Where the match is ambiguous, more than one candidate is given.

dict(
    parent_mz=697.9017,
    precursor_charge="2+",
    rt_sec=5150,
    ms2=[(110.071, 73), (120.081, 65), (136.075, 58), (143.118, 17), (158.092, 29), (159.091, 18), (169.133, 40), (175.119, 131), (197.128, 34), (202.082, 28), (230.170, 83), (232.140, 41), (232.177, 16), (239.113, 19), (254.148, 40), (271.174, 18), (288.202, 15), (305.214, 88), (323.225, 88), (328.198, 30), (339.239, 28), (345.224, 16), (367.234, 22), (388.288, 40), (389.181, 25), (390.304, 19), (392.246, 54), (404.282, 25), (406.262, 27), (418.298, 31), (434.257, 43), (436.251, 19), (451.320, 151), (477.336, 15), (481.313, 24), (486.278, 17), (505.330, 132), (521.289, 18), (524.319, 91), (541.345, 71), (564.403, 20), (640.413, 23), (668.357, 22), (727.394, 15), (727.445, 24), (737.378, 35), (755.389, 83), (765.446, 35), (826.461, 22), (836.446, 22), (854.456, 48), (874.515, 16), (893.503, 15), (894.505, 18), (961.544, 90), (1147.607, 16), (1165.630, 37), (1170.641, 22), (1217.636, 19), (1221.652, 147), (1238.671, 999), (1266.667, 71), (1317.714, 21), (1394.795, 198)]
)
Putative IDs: {"[TMTpro]-ESFSVPVGLR": 0.99}
Molecular formula: C57[13C]7H104N14[15N]2O18
Mass error: -0.1 ppm
Share of listed intensity explained: 34%
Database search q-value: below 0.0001
Observed mass: 1393.789 Da
Residues the ladder does not order: P6-V7
Annotated peaks: 175.119 -> y1 +R | 288.202 -> y2 +L | 345.224 -> y3 +G | 541.345 -> y5 +PV | 271.174 -> y5++ | 640.413 -> y6 +V | 727.445 -> y7 +S | 874.515 -> y8 +F | 961.544 -> y9 +S | 434.257 -> b1 +[TMTpro]-E | 521.289 -> b2 +S | 668.357 -> b3 +F | 755.389 -> b4 +S | 854.456 -> b5 +V | 158.092 -> y1-NH3 | 328.198 -> y3-NH3 | 524.319 -> y5-NH3 | 737.378 -> b4-H2O | 836.446 -> b5-H2O | 406.262 -> a1 | 727.394 -> a4 | 826.461 -> a5 | 1394.795 -> precursor | 254.148 -> int(PVG) | 367.234 -> int(PVGL) | 120.081 -> imm F | 305.214 -> intact tag

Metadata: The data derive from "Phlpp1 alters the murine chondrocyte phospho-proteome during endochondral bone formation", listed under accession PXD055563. This sample is of Mus musculus origin. Sample conditions: material: chondrocytes; extract: total protein (unenriched); fraction: 06. Proteolytic enzyme: trypsin. Acquisition instrument: Orbitrap Fusion Lumos.